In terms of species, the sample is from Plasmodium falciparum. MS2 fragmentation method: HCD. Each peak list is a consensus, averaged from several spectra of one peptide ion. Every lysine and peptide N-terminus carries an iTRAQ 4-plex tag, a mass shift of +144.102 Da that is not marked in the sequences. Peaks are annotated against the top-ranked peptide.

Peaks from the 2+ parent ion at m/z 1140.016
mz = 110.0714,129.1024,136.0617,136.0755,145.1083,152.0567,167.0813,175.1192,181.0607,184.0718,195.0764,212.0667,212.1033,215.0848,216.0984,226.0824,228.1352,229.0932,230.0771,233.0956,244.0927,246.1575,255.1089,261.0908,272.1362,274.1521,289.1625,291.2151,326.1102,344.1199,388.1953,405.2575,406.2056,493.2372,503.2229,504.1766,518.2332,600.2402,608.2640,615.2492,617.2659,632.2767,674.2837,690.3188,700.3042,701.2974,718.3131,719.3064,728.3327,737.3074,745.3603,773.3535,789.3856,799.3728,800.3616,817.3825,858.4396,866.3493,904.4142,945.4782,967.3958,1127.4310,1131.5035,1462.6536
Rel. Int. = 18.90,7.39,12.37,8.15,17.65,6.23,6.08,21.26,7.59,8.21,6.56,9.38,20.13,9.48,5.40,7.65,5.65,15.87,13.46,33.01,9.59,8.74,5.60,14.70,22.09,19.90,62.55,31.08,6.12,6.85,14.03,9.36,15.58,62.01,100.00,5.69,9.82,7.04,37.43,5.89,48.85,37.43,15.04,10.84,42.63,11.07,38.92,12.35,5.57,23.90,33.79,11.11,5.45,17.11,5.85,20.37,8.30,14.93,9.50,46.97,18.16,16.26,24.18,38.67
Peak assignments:
175.1192: y1 +R
289.1625: y2 +N
518.2332: y4 +ND
632.2767: y5 +N
745.3603: y6 +I
858.4396: y7 +I
945.4782: y8 +S
1462.6536: y13
274.1521: b1 +E
388.1953: b2 +N
503.2229: b3 +D
617.2659: b4 +N
718.3131: b5 +T
817.3825: b6 +V
904.4142: b7 +S
272.1362: y2-NH3
615.2492: y5-NH3
728.3327: y6-NH3
600.2402: b4-NH3
700.3042: b5-H2O
799.3728: b6-H2O
800.3616: b6-NH3
246.1575: a1
690.3188: a5
789.3856: a6
1131.5035: precursor-NH3 2+
216.0984: internal NT
228.1352: internal IN
229.0932: internal NN
230.0771: internal ND
344.1199: internal NDN
145.1083: tag ion
701.2974: b5-H2O M+1
719.3064: b5 M+1
Hits: {"ENDNTVSSNNDSIINNDNR": "99%"}
Chemical formula: C85[13C]3H143N30[15N]O40
Matched intensity: 62%